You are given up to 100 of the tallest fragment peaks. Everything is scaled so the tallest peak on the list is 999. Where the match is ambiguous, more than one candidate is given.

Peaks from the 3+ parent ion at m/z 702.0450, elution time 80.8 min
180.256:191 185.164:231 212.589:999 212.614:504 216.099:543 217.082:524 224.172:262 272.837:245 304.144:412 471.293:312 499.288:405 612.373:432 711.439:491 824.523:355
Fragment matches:
499.29	b5
612.37	b6 +I
711.44	b7 +V
824.52	b8 +L
216.10	y2-H2O
217.08	y2-NH3
471.29	a5
Peptide: KGDVVIVLTGWRPGSGFTNT
Estimated confidence: low

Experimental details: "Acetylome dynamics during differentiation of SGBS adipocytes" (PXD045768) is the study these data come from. The sample comes from Homo sapiens. Sample details: strain: SGBS; material: differentiating adipocytes (cells); treatment: adipogenic differentiation; extract: acetyl-lysine immunoaffinity enriched peptides. Digested with trypsin. The data come from Q Exactive HF.